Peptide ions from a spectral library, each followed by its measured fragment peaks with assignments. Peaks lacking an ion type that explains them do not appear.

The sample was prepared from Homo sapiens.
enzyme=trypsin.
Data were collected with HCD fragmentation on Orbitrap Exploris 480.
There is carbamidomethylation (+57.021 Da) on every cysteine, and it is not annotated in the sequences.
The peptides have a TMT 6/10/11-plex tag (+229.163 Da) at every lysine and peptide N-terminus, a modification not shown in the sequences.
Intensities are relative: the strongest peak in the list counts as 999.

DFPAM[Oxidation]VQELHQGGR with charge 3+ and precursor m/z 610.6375
110.071 999 immonium H
112.087 58 immonium R-17
120.081 99 immonium F
175.119 142 y1
230.170 679 intact tag
289.163 88 y3
334.186 207 y6^2
417.226 58 y4
492.265 119 b2
554.282 124 y5
589.316 54 b3
660.353 251 b4
667.365 56 y6
789.377 54 b5-18
796.414 55 y7
807.404 49 b5
924.458 57 y8
Confidence: highly likely

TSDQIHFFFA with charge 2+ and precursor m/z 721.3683
110.071 999 immonium H
120.081 257 immonium F
230.170 187 intact tag
237.123 33 y2
257.141 40 internal HF-28
267.148 66 internal FF-28
285.133 56 internal HF
295.144 33 internal FF
456.243 145 b6^2
529.776 27 b7^2
533.276 230 b3
633.340 39 a4
661.335 418 b4
746.424 141 a5
774.419 447 b5
911.470 31 b6
912.479 34 b6 iso1
Confidence: almost certain

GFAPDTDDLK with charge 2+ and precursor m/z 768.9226
120.081 71 immonium F
230.170 999 intact tag
287.192 113 b1
376.276 354 y1
406.266 97 a2
434.261 198 b2
489.359 259 y2
505.301 142 b3
604.381 103 y3
717.379 147 b5
820.464 82 y5
1032.541 75 y7
1033.546 83 y7 iso1
Confidence: almost certain